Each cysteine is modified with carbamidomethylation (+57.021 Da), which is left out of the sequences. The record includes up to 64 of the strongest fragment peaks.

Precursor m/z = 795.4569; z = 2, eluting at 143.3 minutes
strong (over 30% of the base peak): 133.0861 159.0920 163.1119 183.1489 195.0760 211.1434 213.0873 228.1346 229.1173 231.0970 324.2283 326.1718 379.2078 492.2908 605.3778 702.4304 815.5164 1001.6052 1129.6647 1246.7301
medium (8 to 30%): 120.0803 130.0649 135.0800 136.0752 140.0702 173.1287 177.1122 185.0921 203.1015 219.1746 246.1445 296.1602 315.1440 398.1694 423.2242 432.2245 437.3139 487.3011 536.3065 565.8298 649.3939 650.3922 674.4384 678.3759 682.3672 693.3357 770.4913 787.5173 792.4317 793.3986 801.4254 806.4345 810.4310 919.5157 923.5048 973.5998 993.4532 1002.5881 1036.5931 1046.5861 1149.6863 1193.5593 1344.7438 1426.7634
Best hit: ETLPLLLQHLWQV - 99%
Modified residues: none
Formula: C76H120N18O19
Monoisotopic mass: 1588.8977 Da
Mass error: +1.0 ppm
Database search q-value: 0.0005
Organism: Homo sapiens
Specificity: one end was not made by the enzyme
Ion assignments: 246.1445: y2 +QV | 432.2245: y3 +W | 682.3672: y5 +HL | 810.4310: y6 +Q | 923.5048: y7 +L | 1036.5931: y8 +L | 1149.6863: y9 +L | 1246.7301: y10 +P | 231.0970: b2 +ET | 228.1346: y2-H2O | 229.1173: y2-NH3 | 793.3986: y6-NH3 | 213.0873: b2-H2O | 326.1718: b3-H2O | 423.2242: b4-H2O | 536.3065: b5-H2O | 649.3939: b6-H2O | 203.1015: a2 | 324.2283: LPL internal | 379.2078: LQH internal | 437.3139: LPLL internal | 492.2908: LLQH internal | 702.4304: PLLLQH internal | 159.0920: immonium W

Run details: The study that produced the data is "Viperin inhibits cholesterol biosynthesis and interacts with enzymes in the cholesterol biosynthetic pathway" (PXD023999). This sample is of Homo sapiens origin. Sample conditions: strain: HEK293T; material: cells; genotype: 3x-FLAG-viperin overexpression; treatment: anti-FLAG pull-down; extract: anti-FLAG immunoprecipitation. Proteins were digested with trypsin. Fragment spectra were generated by HCD and measured on Orbitrap Fusion.